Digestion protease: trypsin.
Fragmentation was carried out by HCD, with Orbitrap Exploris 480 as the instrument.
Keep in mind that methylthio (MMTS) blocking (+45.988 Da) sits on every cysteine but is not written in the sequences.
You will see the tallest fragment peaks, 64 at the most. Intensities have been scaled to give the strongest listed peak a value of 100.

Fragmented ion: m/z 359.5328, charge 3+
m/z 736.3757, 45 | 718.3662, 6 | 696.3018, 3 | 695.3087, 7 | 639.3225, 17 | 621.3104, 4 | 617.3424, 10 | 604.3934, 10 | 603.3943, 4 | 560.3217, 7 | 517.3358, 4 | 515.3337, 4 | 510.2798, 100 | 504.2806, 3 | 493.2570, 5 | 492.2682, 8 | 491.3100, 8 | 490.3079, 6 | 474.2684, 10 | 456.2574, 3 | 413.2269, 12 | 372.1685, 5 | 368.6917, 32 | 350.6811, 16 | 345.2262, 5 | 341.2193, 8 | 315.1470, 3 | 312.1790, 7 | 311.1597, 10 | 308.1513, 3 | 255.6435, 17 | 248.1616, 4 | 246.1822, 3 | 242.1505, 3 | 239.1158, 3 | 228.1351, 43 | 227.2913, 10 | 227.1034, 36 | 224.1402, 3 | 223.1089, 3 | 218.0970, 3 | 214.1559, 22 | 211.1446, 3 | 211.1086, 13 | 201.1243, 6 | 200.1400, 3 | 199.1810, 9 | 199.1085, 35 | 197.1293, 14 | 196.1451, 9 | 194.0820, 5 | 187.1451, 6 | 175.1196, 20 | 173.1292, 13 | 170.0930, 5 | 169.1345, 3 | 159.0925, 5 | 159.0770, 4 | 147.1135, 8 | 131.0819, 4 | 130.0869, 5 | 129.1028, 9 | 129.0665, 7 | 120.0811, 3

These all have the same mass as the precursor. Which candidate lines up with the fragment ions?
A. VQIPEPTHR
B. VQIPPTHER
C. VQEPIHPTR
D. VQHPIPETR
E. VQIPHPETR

Choose A, VQIPEPTHR. Count the b and y ions that match: 10 for A, 6 for B, 5 for C, 2 for D and 6 for E.

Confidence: secure
Matched peaks:
175.12 y(1)
199.11 int PT
200.14 a(2)
211.11 b(2)-NH3
211.14 int IP
214.16 int QI-CO
227.10 int PE
228.14 b(2)
239.12 int TH
242.15 int QI
255.64 y(4)++
311.16 y(5)-H2O++
312.18 y(2)
341.22 b(3)
368.69 y(6)++
413.23 y(3)
492.27 y(4)-H2O
493.26 y(4)-NH3
510.28 y(4)
621.31 y(5)-H2O
639.32 y(5)
718.37 y(6)-H2O
736.38 y(6)